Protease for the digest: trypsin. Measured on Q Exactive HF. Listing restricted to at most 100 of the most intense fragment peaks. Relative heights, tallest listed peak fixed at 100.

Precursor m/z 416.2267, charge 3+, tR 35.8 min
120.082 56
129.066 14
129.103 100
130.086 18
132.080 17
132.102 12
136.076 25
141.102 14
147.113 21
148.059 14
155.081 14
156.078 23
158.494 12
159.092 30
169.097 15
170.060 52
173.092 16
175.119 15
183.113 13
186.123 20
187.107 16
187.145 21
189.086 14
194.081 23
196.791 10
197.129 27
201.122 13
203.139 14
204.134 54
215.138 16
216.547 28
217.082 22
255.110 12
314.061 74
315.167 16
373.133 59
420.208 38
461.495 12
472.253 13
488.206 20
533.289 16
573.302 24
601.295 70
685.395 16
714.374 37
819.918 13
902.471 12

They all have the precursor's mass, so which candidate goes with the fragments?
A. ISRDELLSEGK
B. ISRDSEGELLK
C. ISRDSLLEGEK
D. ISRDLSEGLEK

A

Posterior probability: 99%
Assignments: 147.113 -> y1+ | 204.134 -> y2+ | 420.208 -> y4+ | 533.289 -> y5+ | 201.122 -> b2+ | 472.253 -> b4+ | 601.295 -> b5+ | 714.374 -> b6+ | 129.103 -> y1-H2O+ | 130.086 -> y1-NH3+ | 186.123 -> y2-H2O+ | 187.107 -> y2-NH3+ | 315.167 -> y3-H2O+ | 183.113 -> b2-H2O+ | 573.302 -> a5+ | 488.206 -> SRDE internal